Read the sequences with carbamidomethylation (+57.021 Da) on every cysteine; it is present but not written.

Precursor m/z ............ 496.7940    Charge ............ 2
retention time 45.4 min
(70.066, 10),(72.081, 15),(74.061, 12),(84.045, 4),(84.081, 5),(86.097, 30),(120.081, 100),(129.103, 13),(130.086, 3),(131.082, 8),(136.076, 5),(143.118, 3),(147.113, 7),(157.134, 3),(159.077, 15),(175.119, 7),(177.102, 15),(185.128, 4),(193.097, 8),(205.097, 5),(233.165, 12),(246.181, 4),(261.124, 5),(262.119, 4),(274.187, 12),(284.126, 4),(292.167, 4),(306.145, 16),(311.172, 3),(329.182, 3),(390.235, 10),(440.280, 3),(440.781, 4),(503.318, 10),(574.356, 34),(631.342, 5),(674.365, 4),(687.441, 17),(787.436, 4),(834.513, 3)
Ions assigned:
y1 +K: 147.113
y2 +V: 246.181
y4 +GS: 390.235
y5 +L: 503.318
y6 +A: 574.356
y7 +I: 687.441
y8 +F: 834.513
b2 +TG: 159.077
b3 +F: 306.145
y1-H2O: 129.103
y1-NH3: 130.086
a1: 74.061
a2: 131.082
internal IA-CO: 157.134
internal GF-CO: 177.102
internal IA: 185.128
internal GF: 205.097
internal ALGS: 329.182
imm(V): 72.081
imm(K-NH3): 84.081
imm(L/I): 86.097
imm(F): 120.081
Proposed peptide: TGFIALGSVK
Estimated confidence: 0.99
Runners-up: -
Molecular formula: C46H77N11O13
Theoretical neutral mass: 991.5702 Da
Error: +3.2 ppm
Share of listed intensity explained: 76%
Bond coverage: 7 of 9
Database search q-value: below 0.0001
Neutral mass: 991.573 Da
Stretches of unproven order: T1-G2, G7-S8

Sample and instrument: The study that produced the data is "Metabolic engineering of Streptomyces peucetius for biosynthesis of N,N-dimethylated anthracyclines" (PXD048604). The specimen is from Streptomyces peucetius subsp. caesius. Proteolytic enzyme: trypsin. The spectra come from Q Exactive HF, and fragmentation was by HCD.